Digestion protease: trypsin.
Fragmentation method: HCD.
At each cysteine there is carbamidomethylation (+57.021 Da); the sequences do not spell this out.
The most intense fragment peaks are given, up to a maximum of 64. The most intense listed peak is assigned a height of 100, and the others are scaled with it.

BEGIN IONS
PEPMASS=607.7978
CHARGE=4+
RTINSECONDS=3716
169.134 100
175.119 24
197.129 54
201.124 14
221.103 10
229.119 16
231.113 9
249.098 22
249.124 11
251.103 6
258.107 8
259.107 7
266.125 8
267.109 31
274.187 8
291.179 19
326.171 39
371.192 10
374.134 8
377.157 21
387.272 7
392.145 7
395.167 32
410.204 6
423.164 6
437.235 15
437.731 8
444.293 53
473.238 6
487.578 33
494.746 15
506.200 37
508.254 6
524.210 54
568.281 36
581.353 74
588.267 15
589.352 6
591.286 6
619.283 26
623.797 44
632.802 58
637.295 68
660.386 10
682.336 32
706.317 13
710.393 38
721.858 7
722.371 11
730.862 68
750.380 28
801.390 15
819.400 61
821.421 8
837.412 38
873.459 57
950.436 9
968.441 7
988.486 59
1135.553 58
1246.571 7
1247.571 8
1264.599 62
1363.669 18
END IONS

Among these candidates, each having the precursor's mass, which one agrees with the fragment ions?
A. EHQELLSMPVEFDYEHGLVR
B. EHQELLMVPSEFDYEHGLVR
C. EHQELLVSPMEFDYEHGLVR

Candidate A, EHQELLSMPVEFDYEHGLVR. Number of matched b and y ions: 25 for A, 20 for B and 20 for C.

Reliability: confident, 99%
Peak assignments:
169.13 int. PV-28
175.12 y1
197.13 int. PV
201.12 int. LS
229.12 int. VE
249.10 b2-18
258.11 int. QE
266.13 int. HQ
267.11 b2
274.19 y2
291.18 y5(2+)
326.17 int. PVE
371.19 int. QEL
374.13 int. EFD-18
377.16 b3-18
387.27 y3
392.15 int. EFD
395.17 b3
410.20 b7-18(2+)
437.24 y7(2+)
444.29 y4
473.24 int. PVEF
487.58 y12(3+)
494.75 y8(2+)
506.20 b4-18
508.25 int. HQEL
524.21 b4
568.28 y9(2+)
581.35 y5
588.27 int. PVEFD
619.28 b5-18
623.80 y10-18(2+)
632.80 y10(2+)
637.30 b5
682.34 y11(2+)
710.39 y6
721.86 y12-18(2+)
730.86 y12(2+)
750.38 b6
819.40 b7-18
837.41 b7
873.46 y7
950.44 b8-18
988.49 y8
1135.55 y9
1247.57 y10-17
1264.60 y10
1363.67 y11